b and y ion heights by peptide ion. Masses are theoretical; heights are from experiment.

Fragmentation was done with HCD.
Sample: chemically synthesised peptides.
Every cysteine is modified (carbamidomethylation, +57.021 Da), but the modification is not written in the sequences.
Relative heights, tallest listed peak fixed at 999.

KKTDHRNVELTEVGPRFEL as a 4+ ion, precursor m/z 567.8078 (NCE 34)
129.102 450 b2++
132.102 350 y1
257.197 60 b2
331.187 100 y5++
359.698 50 y6++
370.200 80 b9+++
407.895 30 b10+++
409.232 40 y7++
440.741 10 b7++
441.577 40 b11+++
473.272 150 b4
484.592 50 b12+++
490.275 70 b8++
554.797 440 b9++
564.314 30 y4
580.819 10 y10++
599.320 10 y15+++
610.331 20 b5
611.339 420 b10++
621.006 40 b16+++
645.340 20 y11++
661.367 539 y5
661.862 280 b11++
670.029 20 b17+++
671.345 10 y17+++
694.875 20 y12++
713.043 160 b18+++
714.043 40 y18+++
718.388 999 y6
726.384 859 b12++
775.918 40 b13++
804.429 20 b14++
817.457 250 y7
946.499 50 y8
1047.547 10 y9

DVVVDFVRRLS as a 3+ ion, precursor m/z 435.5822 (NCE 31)
106.050 20 y1
215.103 100 b2
314.171 20 b3
389.240 160 y6++
446.754 60 y7++
496.288 320 y8++
545.822 999 y9++

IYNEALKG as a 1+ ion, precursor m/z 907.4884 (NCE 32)
204.134 470 y2
277.155 340 b2
317.218 310 y3
388.255 330 y4
391.198 609 b3
517.298 140 y5
520.240 609 b4
591.277 999 b5
631.341 300 y6
704.361 200 b6
794.404 130 y7

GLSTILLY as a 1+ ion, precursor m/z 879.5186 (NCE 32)
171.113 646 b2
258.145 264 b3
359.193 999 b4
408.249 353 y3
472.277 940 b5
585.361 588 b6